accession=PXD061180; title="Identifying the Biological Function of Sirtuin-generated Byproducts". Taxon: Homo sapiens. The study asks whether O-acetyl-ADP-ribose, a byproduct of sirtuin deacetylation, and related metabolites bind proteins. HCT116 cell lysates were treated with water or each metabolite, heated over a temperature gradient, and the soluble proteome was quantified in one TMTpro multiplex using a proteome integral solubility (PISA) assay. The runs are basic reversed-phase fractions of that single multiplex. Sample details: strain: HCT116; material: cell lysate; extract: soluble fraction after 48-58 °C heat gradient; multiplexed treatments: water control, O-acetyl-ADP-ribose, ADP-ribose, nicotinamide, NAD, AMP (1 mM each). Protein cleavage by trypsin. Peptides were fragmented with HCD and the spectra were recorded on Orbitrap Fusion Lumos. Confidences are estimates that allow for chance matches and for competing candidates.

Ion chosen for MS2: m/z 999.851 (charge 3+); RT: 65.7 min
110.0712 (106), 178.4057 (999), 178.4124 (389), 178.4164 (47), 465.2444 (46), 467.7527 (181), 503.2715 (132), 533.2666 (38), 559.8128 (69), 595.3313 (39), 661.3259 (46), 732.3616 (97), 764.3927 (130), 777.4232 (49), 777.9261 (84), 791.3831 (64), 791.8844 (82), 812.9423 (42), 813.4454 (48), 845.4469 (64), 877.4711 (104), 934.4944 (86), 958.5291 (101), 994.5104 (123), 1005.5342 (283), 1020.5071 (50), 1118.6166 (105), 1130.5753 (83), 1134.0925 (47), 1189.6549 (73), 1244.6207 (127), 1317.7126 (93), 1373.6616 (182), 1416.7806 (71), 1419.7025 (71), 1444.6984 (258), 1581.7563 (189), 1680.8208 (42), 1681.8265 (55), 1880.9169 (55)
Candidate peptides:
#1 (tmtpro)-C(cam)LGELGAIAQVHAENGDIIAQEQTR, 99%
Matched intensity: 57% | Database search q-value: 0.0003 | Precursor neutral mass: 2996.531 Da | Residues the ladder does not order: L2-E4, G16-D17, E22-R25
Peaks accounted for: immonium H at 110.0712, b1 at 465.2444, y4 at 533.2666, y5 at 661.3259, y6 at 732.3616, b4 at 764.3927, b12 2+ at 777.4232, b12 2+ isotope at 777.9261, y14 2+ at 791.3831, y14 2+ isotope at 791.8844, b13 2+ at 812.9423, b13 2+ isotope at 813.4454, y7 at 845.4469, b5 at 877.4711, b6 at 934.4944, y8 at 958.5291, b7 at 1005.5342, b17 2+ at 1020.5071, b8 at 1118.6166, y10 at 1130.5753, b9 at 1189.6549, y11 at 1244.6207, b10 at 1317.7126, y12 at 1373.6616, b11 at 1416.7806, y13 at 1444.6984, y14 at 1581.7563, y15 at 1680.8208, y15 isotope at 1681.8265